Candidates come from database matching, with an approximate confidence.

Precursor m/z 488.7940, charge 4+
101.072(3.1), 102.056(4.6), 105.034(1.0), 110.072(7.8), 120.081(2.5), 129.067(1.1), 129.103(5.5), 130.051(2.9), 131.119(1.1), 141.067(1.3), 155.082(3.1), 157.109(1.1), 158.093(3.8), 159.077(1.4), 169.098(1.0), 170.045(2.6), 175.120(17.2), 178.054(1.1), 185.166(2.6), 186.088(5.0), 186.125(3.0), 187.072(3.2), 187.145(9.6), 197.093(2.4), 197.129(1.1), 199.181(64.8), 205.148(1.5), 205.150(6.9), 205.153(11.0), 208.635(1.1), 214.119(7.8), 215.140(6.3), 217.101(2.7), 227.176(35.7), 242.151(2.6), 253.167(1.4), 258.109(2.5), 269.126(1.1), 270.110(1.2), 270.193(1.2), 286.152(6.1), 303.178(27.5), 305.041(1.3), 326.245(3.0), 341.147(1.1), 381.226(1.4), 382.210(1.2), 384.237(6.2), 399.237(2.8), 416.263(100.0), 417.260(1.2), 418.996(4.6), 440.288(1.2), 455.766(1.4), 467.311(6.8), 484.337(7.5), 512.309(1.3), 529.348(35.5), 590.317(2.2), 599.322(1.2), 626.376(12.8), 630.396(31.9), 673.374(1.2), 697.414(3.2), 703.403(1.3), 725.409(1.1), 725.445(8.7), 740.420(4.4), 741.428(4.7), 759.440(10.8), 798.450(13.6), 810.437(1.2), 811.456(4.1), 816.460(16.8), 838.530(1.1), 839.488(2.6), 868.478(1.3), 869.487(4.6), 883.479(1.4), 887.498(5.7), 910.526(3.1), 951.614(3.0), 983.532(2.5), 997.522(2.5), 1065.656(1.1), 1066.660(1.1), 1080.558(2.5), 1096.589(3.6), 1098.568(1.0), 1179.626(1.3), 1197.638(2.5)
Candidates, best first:
  ARRLIVNKNAGETLLQR [fairly confident]
Calculated monoisotopic mass: 1951.1439 Da | Explained intensity: 74% | Residues the ladder does not order: A1-N9
Peak identities:
y1	175.120
y2	303.178
y3	416.263
y3++	208.635
y4	529.348
y5	630.396
y6	759.440
y7	816.460
y8	887.498
y1-H2O	157.109
y1-NH3	158.093
y2-NH3	286.152
y3-NH3	399.237
y6-H2O	741.428
y7-H2O	798.450
y8-H2O	869.487
y9-H2O	983.532
b8-H2O++	467.311
b13-H2O++	703.403
internal AG	129.067
internal GE-CO	159.077
internal NA	186.088
internal VN-CO	186.125
internal GE	187.072
internal TL-CO	187.145
internal TL-H2O	197.129
internal LI-CO	199.181
internal VN	214.119
internal TL	215.140
internal LI	227.176
internal LQ	242.151
internal AGE	258.109
internal RL	270.193
internal LIV	326.245
internal LIVN	440.288
immonium Q	101.072
immonium E	102.056

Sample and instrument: The sample was taken from Homo sapiens. The sample: strain: U2OS; material: cells; method: Q Exactive HF; fraction: F4. The experiment used HCD for fragmentation.